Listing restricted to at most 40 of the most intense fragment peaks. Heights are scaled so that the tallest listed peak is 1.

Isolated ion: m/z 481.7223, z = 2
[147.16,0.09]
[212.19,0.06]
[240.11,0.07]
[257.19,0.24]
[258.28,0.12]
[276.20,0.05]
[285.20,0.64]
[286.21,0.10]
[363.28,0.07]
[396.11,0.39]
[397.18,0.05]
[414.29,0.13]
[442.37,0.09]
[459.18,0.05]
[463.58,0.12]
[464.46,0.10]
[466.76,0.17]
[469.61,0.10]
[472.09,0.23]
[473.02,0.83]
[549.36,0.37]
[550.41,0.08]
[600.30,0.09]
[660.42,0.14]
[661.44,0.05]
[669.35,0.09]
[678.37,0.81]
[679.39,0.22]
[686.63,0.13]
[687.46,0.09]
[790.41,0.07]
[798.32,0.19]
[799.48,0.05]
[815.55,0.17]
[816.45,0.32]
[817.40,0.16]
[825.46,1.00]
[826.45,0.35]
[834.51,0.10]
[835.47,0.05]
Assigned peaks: 147.16 -> y1 +K, 276.20 -> y2 +E, 363.28 -> y3 +S, 549.36 -> y4 +W, 678.37 -> y5 +E, 825.46 -> y6 +F, 285.20 -> b2 +HF, 414.29 -> b3 +E, 600.30 -> b4 +W, 816.45 -> b6 +SE, 660.42 -> y5-H2O, 669.35 -> b5-H2O, 798.32 -> b6-H2O, 257.19 -> a2, 473.02 -> p-H2O^2, 550.41 -> y4 13C, 679.39 -> y5 13C, 799.48 -> b6-H2O 13C, 817.40 -> b6 13C, 826.45 -> y6 13C
Proposed peptides:
* HFEWSEK, probability 0.99
Formula: C45H59N11O13
Monoisotopic mass: 961.4294 Da
Share of listed intensity explained: 72%
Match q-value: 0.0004
Observed mass: 961.430 Da

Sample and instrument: Species sampled: Magallana gigas. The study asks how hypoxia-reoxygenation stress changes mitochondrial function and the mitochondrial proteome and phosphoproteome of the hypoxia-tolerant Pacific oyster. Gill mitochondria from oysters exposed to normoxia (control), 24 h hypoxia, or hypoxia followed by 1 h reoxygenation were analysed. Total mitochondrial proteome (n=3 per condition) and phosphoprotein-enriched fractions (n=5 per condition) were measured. Experimental condition: material: gill mitochondria. Enzymatic digestion was performed using trypsin. Acquired with CID fragmentation. MS2 resolution: low (0.5 m/z tolerance).